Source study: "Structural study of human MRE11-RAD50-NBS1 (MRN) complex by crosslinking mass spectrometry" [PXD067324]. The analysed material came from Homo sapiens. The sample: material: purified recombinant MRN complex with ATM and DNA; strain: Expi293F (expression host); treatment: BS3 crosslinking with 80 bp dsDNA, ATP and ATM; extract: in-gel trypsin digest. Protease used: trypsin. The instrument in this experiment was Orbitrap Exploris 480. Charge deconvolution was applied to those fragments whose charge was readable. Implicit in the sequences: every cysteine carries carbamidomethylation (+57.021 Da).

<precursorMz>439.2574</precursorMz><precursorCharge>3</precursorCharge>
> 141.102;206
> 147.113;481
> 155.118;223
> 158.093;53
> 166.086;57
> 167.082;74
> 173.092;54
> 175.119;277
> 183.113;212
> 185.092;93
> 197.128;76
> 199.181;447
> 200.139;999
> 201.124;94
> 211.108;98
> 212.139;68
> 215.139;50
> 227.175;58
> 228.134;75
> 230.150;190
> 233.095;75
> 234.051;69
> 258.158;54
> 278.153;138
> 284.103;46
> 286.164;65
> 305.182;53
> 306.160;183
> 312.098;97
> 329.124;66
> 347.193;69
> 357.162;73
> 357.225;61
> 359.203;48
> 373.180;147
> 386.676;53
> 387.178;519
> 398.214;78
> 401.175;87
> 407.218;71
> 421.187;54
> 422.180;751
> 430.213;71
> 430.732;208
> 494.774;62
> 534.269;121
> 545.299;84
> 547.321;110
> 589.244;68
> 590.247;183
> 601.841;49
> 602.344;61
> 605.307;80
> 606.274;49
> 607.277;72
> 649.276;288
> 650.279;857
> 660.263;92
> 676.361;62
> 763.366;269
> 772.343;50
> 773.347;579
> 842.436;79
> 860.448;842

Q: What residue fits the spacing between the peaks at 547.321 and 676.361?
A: The match is glutamate (E): gap 129.040, residue mass 129.043.

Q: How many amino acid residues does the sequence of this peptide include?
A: Residues: 12.

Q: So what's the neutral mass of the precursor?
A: The neutral mass is 1314.750 Da, from (m/z − 1.00728) × 3.

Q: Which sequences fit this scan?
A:
  LITKPSEGTTLR (confidence 0.99)

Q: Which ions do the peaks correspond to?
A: 175.119 [y1], 547.321 [y5], 676.361 [y6], 860.448 [y8], 430.732 [y8²⁺], 494.774 [y9²⁺], 545.299 [y10²⁺], 601.841 [y11²⁺], 227.175 [b2], 158.093 [y1-NH3], 842.436 [y8-H2O], 199.181 [a2], 602.344 [y11²⁺ isotope]

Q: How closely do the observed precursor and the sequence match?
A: Using the theoretical m/z of 439.2575, one obtains an error of -0.3 ppm.

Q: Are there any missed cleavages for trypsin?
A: None present.

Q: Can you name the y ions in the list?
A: y1, y5, y6, y8, y9, y10 and y11.